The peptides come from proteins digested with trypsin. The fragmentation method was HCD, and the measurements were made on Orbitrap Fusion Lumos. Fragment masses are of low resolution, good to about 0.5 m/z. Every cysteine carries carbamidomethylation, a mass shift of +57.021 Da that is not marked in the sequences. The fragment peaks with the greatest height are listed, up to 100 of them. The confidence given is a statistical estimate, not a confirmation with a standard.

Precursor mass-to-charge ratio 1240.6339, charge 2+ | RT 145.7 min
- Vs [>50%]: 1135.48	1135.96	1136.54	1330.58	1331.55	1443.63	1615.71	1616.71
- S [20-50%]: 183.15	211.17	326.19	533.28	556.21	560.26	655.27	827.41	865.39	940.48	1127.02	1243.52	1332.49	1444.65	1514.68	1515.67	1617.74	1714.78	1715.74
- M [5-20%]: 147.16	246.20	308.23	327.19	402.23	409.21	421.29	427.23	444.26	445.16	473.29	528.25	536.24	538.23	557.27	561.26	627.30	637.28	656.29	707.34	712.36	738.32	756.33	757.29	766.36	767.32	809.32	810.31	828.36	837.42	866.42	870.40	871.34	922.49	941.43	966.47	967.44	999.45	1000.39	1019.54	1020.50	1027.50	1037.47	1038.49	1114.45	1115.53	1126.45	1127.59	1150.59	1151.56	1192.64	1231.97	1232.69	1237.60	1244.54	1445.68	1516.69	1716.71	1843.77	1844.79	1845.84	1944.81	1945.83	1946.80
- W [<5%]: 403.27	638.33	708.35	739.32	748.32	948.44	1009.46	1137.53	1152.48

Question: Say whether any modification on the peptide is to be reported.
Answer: No, none to report.

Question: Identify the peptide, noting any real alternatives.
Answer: PIPLDTEVTALSEDEYFSAGVVK
ID confidence: 90%
Other candidates: none in contention

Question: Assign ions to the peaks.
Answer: 147.16 y1 | 183.15 a2 | 211.17 b2 | 246.20 y2 | 308.23 b3 | 402.23 y4 | 421.29 b4 | 473.29 y5 | 536.24 b5 | 560.26 y6 | 561.26 y6 isotope | 637.28 b6 | 638.33 b6 isotope | 707.34 y7 | 708.35 y7 isotope | 738.32 a7 | 748.32 b7-H2O | 766.36 b7 | 767.32 b7 isotope | 837.42 a8 | 865.39 b8 | 866.42 b8 isotope | 870.40 y8 | 871.34 y8 isotope | 922.49 y17++ | 948.44 b9-H2O | 966.47 b9 | 967.44 b9 isotope | 999.45 y9 | 1000.39 y9 isotope | 1009.46 a10 | 1019.54 b10-H2O | 1037.47 b10 | 1038.49 b10 isotope | 1114.45 y10 | 1115.53 y10 isotope | 1126.45 y21-H2O++ | 1135.96 y21++ | 1150.59 b11 | 1151.56 b11 isotope | 1237.60 b12 | 1243.52 y11 | 1244.54 y11 isotope | 1330.58 y12 | 1331.55 y12 isotope | 1443.63 y13 | 1444.65 y13 isotope | 1514.68 y14 | 1515.67 y14 isotope | 1615.71 y15 | 1616.71 y15 isotope | 1714.78 y16 | 1715.74 y16 isotope | 1843.77 y17 | 1844.79 y17 isotope | 1944.81 y18 | 1945.83 y18 isotope

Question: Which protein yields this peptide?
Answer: TP53-binding protein 1 (Tp53bp1, P70399), residues 1534 to 1556 (other genes whose proteins hold it: 1).

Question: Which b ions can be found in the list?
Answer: b2, b3, b4, b5, b6, b7, b8, b9, b10, b11 and b12.

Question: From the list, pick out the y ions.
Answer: y1, y2, y4, y5, y6, y7, y8, y9, y10, y11, y12, y13, y14, y15, y16, y17, y18 and y21.

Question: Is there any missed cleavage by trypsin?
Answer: No.